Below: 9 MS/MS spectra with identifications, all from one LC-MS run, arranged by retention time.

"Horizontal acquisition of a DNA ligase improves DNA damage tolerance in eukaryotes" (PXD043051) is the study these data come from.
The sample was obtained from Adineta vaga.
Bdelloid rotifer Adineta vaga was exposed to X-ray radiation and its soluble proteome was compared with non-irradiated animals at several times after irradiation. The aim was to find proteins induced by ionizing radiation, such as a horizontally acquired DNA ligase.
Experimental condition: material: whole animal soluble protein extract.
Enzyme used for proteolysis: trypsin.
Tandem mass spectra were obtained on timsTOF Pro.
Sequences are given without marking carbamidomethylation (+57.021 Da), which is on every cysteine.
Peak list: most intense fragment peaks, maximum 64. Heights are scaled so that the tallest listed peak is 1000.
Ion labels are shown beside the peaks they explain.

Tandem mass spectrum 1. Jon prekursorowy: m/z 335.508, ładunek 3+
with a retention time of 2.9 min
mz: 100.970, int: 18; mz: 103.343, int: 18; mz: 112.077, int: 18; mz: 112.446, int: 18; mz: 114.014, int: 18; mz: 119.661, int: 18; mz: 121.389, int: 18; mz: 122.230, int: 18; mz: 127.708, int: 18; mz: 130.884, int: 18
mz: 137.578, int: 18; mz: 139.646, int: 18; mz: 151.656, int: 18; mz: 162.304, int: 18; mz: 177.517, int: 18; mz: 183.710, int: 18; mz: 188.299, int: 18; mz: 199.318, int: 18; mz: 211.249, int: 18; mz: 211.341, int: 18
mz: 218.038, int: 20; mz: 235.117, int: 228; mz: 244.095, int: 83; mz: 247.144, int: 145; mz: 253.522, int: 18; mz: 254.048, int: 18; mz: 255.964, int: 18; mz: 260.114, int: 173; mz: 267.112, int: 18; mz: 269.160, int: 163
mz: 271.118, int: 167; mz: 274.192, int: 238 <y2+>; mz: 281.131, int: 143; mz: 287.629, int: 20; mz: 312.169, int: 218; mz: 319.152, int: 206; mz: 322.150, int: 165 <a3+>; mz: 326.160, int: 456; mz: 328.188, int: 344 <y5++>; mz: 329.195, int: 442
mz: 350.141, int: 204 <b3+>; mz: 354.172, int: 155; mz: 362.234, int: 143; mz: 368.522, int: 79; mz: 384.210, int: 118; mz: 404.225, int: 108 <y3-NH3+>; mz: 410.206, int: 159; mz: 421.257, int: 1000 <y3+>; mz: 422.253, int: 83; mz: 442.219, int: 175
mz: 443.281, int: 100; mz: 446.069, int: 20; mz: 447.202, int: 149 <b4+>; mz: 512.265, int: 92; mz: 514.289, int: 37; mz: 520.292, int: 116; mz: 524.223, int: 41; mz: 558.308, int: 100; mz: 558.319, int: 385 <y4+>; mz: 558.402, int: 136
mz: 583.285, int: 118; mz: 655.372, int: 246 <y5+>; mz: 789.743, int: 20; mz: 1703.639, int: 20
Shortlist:
1. [Gln->pyro-Glu]-QTHPHFVR [90%]
Mods: cyclisation to pyroglutamate on the N-terminus; Formula: C46H65N15O11; Monoisotopic mass: 1003.4988 Da

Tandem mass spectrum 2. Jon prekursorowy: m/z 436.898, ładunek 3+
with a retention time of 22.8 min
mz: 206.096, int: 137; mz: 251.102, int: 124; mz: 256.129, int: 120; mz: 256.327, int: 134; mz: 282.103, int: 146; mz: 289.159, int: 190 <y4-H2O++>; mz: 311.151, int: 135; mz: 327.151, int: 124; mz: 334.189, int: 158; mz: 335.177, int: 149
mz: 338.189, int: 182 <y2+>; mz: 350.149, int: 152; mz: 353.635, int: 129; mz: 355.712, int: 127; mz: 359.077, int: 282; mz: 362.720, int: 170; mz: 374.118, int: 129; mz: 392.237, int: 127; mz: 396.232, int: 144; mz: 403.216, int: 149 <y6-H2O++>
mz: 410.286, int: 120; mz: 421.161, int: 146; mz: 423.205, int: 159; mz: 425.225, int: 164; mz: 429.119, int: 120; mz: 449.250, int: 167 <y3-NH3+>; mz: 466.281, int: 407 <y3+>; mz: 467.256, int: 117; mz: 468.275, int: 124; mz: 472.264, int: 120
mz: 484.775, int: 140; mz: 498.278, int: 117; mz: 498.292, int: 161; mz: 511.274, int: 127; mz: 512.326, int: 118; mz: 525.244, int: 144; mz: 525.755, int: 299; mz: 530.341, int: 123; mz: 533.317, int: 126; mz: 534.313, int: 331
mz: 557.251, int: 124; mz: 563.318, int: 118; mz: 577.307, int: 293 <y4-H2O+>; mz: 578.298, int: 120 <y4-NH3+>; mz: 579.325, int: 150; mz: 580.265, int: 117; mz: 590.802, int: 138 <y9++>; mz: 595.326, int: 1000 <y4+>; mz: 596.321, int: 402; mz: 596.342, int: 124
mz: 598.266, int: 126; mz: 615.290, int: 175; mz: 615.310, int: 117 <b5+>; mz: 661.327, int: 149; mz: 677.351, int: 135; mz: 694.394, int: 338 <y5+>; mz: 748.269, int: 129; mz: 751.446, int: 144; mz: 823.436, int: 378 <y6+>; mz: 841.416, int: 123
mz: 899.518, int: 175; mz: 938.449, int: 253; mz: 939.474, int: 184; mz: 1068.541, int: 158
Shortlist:
1. KLEDEVEKYR [99%]
Mods: none; Formula: C57H93N15O20; Monoisotopic mass: 1307.6721 Da

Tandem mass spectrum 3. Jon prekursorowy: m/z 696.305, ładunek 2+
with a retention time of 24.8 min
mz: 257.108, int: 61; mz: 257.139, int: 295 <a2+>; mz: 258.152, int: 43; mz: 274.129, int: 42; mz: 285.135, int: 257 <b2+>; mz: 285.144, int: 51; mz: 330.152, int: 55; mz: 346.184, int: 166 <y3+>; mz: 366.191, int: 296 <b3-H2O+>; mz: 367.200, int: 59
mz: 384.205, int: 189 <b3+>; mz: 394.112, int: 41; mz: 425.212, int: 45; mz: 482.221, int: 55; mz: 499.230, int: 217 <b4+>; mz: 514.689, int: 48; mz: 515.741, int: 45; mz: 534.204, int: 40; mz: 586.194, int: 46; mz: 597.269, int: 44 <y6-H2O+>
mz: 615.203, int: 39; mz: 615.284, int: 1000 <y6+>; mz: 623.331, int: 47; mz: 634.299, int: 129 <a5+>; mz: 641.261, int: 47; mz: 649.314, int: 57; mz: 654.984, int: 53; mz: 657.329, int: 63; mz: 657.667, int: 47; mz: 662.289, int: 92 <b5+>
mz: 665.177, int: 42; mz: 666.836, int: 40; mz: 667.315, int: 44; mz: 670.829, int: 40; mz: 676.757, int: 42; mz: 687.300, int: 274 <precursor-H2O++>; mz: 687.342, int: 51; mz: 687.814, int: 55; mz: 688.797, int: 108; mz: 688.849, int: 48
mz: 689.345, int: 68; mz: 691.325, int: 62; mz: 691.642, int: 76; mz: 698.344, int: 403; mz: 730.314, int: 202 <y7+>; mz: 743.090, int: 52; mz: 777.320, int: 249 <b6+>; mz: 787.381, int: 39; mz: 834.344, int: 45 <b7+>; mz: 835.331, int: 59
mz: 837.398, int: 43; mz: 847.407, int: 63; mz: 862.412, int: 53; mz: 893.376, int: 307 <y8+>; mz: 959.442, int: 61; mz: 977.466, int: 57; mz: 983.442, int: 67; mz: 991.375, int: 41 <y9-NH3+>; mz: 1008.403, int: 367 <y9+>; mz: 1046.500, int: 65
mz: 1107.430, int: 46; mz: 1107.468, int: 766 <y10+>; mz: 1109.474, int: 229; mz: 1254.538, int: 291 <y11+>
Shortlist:
1. HFVDYDGPDNGR [99%]
Mods: none; Formula: C60H82N18O21; Monoisotopic mass: 1390.5902 Da

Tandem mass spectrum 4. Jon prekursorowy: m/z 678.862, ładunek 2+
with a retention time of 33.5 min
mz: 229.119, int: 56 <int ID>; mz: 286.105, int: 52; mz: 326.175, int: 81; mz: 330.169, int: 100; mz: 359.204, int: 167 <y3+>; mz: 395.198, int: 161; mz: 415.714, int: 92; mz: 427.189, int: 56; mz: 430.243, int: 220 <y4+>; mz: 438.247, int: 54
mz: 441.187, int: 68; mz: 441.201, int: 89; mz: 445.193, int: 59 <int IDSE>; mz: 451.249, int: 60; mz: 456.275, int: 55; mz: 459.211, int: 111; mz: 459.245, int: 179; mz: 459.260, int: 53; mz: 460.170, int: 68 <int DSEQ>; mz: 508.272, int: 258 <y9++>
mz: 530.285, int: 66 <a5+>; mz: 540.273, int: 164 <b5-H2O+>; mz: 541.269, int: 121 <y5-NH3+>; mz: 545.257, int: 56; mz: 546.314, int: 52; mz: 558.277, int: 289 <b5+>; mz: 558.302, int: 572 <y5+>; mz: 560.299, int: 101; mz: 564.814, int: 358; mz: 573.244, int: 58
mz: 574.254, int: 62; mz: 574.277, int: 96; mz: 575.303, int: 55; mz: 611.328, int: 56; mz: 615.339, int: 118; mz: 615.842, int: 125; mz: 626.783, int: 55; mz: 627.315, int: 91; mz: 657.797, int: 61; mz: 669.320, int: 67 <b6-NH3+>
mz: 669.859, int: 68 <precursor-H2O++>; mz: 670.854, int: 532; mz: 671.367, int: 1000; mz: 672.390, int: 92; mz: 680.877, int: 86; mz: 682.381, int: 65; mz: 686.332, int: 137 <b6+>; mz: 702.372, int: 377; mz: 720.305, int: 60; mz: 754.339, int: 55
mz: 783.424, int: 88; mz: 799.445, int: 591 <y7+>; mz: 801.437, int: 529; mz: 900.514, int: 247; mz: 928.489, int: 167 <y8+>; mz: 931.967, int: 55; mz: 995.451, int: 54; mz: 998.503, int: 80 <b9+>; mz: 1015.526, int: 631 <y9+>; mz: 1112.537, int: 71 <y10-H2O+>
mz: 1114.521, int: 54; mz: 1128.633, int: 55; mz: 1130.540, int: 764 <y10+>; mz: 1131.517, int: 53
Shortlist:
1. LIDSEQIQASPR [99%]
Mods: none; Formula: C57H97N17O21; Monoisotopic mass: 1355.7045 Da
Apparently also in the isolation window: ETIDVVKDHFR (2+, m/z 679.86): b4+ 459.211, y3+ 459.245, y4+ 574.277, y5+ 702.372, y6+ 801.437, y7+ 900.514

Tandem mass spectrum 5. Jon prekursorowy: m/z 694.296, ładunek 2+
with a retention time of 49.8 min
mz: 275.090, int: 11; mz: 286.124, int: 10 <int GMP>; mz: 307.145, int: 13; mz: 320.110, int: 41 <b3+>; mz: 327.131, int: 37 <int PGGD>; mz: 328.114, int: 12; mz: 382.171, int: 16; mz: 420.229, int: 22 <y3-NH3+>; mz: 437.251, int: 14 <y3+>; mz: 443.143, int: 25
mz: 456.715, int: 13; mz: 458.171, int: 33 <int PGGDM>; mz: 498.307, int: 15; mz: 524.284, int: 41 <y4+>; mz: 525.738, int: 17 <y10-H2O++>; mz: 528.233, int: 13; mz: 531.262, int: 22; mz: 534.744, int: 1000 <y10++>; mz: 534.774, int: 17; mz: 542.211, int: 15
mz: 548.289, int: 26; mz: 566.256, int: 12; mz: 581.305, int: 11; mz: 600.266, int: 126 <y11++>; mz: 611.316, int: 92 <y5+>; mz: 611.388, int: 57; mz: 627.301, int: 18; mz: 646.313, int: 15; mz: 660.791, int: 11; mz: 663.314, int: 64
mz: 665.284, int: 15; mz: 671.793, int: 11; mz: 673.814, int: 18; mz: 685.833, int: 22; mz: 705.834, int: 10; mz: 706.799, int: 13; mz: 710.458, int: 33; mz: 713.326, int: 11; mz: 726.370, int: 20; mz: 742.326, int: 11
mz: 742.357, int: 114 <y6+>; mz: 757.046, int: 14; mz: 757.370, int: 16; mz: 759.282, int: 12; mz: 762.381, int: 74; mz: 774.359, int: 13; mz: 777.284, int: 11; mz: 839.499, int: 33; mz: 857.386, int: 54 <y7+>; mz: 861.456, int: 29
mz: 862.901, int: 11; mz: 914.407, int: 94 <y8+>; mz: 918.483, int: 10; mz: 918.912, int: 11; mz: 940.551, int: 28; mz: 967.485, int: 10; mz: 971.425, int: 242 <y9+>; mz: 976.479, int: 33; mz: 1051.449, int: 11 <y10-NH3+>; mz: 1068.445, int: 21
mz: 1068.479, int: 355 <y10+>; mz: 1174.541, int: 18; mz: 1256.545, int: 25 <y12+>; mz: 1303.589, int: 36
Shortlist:
1. MGMPGGDMSSYVR [99%]
Mods: none; Formula: C56H90N16O19S3; Monoisotopic mass: 1386.5730 Da

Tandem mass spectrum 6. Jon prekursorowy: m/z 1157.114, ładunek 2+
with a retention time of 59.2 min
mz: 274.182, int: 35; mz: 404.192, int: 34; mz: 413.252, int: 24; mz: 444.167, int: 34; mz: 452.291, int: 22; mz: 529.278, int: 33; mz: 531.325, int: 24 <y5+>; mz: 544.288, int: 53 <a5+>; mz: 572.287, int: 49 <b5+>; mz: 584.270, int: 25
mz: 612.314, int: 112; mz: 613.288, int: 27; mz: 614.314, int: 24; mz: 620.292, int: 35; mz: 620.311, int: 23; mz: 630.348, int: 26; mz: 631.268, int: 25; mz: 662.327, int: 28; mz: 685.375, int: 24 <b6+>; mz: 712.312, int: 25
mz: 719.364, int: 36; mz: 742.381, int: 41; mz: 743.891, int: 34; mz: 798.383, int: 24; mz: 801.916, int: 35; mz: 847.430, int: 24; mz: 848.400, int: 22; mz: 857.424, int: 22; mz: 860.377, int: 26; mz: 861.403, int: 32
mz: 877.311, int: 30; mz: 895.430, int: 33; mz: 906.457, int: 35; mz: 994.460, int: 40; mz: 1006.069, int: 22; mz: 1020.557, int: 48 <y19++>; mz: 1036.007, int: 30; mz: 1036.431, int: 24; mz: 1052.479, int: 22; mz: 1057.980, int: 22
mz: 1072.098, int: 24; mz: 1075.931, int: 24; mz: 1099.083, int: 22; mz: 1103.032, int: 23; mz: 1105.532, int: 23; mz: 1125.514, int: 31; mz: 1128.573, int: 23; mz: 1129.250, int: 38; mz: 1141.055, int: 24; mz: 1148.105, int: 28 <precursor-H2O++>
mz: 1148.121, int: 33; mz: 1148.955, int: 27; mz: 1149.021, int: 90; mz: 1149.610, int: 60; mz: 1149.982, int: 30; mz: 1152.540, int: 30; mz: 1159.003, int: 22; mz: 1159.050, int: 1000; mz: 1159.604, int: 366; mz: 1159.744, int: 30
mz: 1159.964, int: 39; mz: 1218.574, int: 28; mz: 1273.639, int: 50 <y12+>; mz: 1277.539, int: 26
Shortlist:
1. CIQGILQVKPESVSDQGSLVR [90%]
Mods: only the fixed ones; Formula: C98H169N29O33S; Monoisotopic mass: 2312.2158 Da

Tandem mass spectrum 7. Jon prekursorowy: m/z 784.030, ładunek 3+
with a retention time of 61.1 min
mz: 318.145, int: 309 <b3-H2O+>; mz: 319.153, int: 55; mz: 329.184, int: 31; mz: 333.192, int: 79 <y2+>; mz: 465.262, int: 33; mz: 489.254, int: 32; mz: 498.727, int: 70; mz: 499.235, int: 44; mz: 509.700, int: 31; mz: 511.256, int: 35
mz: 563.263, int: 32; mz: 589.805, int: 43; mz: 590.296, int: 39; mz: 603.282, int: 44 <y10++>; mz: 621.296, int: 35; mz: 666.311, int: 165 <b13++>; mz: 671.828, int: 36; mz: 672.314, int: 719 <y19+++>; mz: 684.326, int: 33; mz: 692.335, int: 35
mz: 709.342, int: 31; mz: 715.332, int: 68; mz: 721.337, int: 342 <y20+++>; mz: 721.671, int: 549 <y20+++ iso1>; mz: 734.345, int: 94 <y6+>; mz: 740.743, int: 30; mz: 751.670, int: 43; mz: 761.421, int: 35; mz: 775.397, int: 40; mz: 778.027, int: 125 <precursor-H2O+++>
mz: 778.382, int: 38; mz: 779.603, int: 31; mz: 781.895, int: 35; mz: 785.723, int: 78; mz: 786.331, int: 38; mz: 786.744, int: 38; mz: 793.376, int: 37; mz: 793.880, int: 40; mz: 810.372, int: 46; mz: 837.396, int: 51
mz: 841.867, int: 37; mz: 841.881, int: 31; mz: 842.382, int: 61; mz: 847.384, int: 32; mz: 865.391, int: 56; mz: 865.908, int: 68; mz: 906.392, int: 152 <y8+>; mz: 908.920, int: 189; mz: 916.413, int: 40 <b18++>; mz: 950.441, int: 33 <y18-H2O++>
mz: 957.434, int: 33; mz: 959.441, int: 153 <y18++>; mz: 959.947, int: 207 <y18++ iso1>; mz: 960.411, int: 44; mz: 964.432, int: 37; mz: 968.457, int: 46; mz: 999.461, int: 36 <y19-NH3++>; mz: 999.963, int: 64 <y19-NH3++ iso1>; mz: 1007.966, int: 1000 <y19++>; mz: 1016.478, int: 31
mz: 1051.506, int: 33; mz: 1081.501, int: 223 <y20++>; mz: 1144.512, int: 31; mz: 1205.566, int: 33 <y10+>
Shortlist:
1. STFPSSGSISGHWLGDNTADWK [90%]
Mods: none; Formula: C104H148N28O35; Monoisotopic mass: 2349.0662 Da

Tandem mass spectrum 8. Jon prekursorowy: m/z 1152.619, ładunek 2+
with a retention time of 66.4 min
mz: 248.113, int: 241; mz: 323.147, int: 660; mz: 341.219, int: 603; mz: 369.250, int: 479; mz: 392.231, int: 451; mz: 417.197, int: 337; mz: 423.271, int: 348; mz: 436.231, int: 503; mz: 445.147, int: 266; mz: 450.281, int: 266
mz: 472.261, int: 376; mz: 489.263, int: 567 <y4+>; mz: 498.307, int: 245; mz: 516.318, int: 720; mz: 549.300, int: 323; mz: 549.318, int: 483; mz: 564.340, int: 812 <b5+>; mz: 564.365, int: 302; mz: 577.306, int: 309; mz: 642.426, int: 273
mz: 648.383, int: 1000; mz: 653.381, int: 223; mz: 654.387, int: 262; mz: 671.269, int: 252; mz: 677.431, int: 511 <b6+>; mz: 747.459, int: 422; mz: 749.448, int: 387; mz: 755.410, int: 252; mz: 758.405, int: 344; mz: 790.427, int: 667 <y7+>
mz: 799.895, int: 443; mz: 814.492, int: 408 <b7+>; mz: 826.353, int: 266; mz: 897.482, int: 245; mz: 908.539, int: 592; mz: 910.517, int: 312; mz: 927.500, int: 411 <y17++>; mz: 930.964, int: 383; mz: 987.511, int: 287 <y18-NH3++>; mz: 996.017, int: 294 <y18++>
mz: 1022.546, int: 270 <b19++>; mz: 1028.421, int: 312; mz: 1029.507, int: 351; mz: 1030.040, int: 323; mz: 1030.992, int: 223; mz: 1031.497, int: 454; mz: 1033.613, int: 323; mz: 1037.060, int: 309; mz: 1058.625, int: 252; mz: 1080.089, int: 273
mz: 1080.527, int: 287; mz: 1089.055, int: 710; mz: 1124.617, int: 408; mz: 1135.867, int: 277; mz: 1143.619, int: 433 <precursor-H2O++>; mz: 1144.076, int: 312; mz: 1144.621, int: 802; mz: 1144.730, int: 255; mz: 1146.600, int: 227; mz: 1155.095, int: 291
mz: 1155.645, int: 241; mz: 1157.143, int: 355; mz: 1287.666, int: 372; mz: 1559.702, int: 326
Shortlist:
1. ILSHLIHGDVVCAVTISDLNK [90%]
Mods: only the fixed ones; Formula: C101H170N28O31S; Monoisotopic mass: 2303.2308 Da

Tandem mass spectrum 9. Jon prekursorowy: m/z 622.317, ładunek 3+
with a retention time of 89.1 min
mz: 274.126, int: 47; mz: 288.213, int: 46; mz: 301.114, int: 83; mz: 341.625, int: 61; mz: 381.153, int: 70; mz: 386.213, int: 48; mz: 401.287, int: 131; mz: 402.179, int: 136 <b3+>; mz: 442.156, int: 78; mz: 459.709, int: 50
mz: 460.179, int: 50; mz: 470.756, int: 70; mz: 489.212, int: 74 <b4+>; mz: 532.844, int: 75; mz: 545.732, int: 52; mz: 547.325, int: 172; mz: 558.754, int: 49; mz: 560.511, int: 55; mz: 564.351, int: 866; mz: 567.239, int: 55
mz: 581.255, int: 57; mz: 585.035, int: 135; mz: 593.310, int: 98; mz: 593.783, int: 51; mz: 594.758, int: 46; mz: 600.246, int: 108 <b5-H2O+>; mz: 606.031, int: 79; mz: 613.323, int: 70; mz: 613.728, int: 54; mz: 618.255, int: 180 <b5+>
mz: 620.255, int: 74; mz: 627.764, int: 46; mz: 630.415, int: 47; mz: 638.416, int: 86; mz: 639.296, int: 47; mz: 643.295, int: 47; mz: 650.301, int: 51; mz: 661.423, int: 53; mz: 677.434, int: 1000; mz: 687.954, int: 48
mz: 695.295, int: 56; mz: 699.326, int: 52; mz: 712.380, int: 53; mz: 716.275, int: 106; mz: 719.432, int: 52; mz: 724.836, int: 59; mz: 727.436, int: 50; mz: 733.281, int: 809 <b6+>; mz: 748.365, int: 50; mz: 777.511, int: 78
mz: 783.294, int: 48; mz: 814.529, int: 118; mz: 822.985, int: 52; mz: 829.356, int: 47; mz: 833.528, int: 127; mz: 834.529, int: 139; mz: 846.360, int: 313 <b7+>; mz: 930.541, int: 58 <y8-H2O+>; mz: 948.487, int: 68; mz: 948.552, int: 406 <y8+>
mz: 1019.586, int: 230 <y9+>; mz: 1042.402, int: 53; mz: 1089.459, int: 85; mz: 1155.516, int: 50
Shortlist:
1. CIQSEDIAEGVLYVLR [90%]
Mods: only the fixed ones; Formula: C81H133N21O27S; Monoisotopic mass: 1863.9400 Da